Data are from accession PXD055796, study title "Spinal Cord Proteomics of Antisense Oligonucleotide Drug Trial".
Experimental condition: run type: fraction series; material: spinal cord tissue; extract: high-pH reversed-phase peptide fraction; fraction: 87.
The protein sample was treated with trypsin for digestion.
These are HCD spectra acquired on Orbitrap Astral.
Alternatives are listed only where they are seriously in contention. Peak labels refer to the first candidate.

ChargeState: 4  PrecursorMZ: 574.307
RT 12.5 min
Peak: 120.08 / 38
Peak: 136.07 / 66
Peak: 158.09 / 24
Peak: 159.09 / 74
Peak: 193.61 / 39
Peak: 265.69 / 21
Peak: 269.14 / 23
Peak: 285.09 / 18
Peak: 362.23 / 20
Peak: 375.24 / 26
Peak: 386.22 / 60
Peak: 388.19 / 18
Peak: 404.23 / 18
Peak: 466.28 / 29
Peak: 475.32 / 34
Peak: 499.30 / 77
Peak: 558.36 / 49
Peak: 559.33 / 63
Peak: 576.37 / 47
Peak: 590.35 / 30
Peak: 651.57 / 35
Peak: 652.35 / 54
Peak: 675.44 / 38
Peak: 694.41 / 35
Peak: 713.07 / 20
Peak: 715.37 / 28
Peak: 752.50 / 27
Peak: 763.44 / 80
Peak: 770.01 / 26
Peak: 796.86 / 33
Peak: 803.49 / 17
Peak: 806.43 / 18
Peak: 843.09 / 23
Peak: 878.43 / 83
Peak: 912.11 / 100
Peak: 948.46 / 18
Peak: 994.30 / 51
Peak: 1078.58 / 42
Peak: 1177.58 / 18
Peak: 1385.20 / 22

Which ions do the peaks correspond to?
y(3) (386.22), y(3)^2+ (193.61), y(4) (499.30), y(6) (715.37), y(7) (878.43), y(10) (1177.58), b(1) (362.23), b(2) (475.32), b(3) (576.37), b(4) (675.44), b(5) (803.49), y(1)-NH3 (158.09), b(3)-H2O (558.36), imm Y (136.07), imm W (159.09)

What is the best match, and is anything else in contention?
[TMTpro]-GLTVQQWDALYTDLPNR (prob. 99%)

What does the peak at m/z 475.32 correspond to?
What appears at m/z 475.32 is b(2), namely the first 2 residues (GL), charge 1+.